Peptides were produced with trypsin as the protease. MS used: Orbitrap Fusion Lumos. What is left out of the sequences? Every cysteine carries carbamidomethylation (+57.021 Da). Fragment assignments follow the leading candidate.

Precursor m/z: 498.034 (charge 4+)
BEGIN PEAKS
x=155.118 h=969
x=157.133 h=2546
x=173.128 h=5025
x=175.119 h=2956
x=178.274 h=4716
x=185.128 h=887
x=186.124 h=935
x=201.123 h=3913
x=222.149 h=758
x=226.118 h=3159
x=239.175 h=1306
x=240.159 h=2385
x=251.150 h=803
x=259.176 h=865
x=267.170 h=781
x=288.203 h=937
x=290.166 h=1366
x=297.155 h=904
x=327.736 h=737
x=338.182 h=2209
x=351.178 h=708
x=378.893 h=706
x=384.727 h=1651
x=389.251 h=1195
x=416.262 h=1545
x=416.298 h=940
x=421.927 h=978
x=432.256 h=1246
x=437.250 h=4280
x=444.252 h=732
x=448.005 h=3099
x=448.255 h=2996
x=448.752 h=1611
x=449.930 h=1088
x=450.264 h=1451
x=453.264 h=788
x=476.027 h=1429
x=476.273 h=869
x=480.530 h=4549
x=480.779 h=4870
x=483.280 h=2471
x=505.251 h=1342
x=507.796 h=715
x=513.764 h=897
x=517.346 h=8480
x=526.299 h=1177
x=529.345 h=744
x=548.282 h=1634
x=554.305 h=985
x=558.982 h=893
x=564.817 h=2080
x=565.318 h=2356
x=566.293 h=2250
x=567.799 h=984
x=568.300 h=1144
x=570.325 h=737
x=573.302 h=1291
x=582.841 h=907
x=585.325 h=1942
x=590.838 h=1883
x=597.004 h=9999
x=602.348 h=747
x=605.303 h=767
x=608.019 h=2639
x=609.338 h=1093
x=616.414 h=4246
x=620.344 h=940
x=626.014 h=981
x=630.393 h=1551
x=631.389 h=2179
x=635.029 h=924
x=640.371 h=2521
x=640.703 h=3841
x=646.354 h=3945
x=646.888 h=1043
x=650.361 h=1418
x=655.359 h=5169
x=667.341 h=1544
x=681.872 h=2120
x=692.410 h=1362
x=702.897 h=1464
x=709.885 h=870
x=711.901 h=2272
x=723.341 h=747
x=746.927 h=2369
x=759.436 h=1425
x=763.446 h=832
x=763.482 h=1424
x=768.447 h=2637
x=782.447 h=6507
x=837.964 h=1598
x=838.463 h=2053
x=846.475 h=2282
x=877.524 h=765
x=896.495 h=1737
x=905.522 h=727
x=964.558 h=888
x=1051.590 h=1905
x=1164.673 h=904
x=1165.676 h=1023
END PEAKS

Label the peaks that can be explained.
416.30 = y3, 517.35 = y4, 259.18 = y4++, 616.41 = y5, 763.48 = y6, 877.52 = y7, 964.56 = y8, 1051.59 = y9, 526.30 = y9++, 1164.67 = y10, 582.84 = y10++, 646.89 = y11++, 746.93 = y13++, 782.45 = y14++, 846.48 = y15++, 597.00 = y16+++, 448.01 = y16++++, 626.01 = y17+++, 201.12 = b2, 702.90 = y12-NH3++, 837.96 = y15-NH3++, 548.28 = b11-NH3++, 605.30 = b12-NH3++, 173.13 = a2, 297.16 = internal PQA, 448.26 = y16++++ M+1, 838.46 = y15-NH3++ M+1, 1165.68 = y10 M+1

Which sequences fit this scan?
#1 LSPQAAEKLSSNFVTIRK - 99%
Another precursor seems to contribute: APIRPDIVNFVHTNLRK, 4+, precursor 498.29. Ions: 631.39 = y5, 650.36 = b6, 763.45 = b7, 768.45 = y6